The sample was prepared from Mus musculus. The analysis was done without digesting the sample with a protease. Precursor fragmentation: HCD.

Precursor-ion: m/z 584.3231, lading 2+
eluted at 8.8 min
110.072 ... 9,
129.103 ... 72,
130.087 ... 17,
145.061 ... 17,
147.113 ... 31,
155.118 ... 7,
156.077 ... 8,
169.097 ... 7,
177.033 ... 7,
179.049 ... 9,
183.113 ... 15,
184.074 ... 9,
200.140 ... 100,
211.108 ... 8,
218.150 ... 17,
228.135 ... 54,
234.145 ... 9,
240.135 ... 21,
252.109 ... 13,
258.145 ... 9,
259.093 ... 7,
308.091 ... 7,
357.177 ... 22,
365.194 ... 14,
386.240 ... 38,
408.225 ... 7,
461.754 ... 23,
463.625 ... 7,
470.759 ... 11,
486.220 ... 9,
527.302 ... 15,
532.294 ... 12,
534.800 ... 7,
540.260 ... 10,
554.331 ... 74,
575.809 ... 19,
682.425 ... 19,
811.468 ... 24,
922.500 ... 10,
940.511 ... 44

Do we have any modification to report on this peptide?
None.

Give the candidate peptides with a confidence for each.
#1 NLEEKPAPAAK (99%)

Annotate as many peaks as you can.
129.10 is y1-H2O | 130.09 is y1-NH3 | 147.11 is y1 | 169.10 is int PA | 200.14 is a2 | 211.11 is b2-NH3 | 218.15 is y2 | 228.14 is b2 | 240.14 is int APA | 258.15 is int EK | 259.09 is int EE | 357.18 is b3 | 386.24 is y4 | 408.23 is int PAPAA | 461.75 is y9-H2O^2 | 470.76 is y9^2 | 486.22 is b4 | 527.30 is y10^2 | 554.33 is y6 | 575.81 is precursor-NH3^2 | 682.43 is y7 | 811.47 is y8 | 922.50 is y9-H2O | 940.51 is y9

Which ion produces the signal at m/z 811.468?
For m/z 811.468, the assignment is y8: the last 8 residues (EKPAPAAK), charge 1+.

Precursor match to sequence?
Error +1.8 ppm vs. calculated m/z 584.3220.